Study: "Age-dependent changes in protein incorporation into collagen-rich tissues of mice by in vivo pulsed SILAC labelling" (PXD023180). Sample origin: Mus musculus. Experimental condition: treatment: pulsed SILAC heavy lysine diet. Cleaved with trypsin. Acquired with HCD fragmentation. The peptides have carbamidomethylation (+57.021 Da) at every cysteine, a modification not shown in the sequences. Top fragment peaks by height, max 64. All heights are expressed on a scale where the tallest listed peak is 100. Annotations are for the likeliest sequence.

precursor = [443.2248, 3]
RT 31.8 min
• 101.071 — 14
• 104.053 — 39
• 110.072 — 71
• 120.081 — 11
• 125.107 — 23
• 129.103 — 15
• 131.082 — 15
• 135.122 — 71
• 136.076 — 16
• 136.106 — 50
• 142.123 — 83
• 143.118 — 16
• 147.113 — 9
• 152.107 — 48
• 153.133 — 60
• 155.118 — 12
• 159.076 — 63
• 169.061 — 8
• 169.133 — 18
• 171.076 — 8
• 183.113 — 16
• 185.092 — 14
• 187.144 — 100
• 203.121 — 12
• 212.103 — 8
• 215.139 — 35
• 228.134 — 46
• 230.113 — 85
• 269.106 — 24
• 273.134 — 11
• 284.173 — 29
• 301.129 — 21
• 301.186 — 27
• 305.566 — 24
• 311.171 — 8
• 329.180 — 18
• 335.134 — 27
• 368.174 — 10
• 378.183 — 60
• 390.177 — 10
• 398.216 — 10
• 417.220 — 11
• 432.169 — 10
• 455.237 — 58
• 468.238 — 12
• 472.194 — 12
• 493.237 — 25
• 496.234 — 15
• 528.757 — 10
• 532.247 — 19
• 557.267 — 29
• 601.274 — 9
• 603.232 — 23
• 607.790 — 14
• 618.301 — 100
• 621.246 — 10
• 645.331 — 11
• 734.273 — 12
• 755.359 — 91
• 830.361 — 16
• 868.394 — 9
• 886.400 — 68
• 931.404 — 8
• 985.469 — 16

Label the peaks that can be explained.
y1	153.133
y2	284.173
y3	398.216
y4	455.237
y5	618.301
y6	755.359
y6^2+	378.183
y7	886.400
y8	985.469
y8^2+	493.237
y9^2+	528.757
y10^2+	557.267
y11^2+	607.790
b2	215.139
y1-H2O	135.122
y1-NH3	136.106
y5-NH3	601.274
a2	187.144
internal-TG-CO	131.082
internal-TG	159.076
internal-TGA-H2O	212.103
internal-GAV	228.134
internal-TGA	230.113
internal-MH	269.106
internal-HY-CO	273.134
internal-HY	301.129
internal-TGAV	329.180
internal-YGN	335.134
internal-VMH	368.174
internal-MHY	432.169
internal-HYGN	472.194
immonium M	104.053
immonium H	110.072
immonium Y	136.076

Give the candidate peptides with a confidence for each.
  LTGAVMHYGNMK(+6): 0.99